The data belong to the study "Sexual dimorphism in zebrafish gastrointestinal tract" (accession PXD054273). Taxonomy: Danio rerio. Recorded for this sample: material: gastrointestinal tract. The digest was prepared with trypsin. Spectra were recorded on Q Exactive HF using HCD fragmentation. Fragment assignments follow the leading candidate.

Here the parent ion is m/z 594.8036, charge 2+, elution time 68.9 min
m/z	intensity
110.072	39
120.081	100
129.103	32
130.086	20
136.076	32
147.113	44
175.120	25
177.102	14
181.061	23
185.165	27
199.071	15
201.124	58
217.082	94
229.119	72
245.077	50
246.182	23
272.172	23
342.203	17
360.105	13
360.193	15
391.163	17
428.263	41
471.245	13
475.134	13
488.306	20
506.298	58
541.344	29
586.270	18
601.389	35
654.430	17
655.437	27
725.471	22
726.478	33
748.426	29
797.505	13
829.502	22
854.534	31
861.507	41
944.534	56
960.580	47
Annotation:
217.082: a2
944.534: y8
245.077: b2
147.113: y1
601.389: y5
129.103: y1-H2O
246.182: y2
829.502: y7
488.306: y4
130.086: y1-NH3
342.203: int(DLL)
475.134: b4
360.105: b3
471.245: int(DLLE)
Shortlist:
1. DEDDLLEIVK 0.99
Mods: none
Elemental formula: C51H85N11O21
Theoretical neutral mass: 1187.5921 Da
Mass error: +0.4 ppm
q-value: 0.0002
Protein: S-adenosylmethionine synthase (mat2al, Q1RLT0)
Residues: 336-345
Observed mass: 1187.593 Da
Order not fixed by the main ion series: D1-E2, E7-I8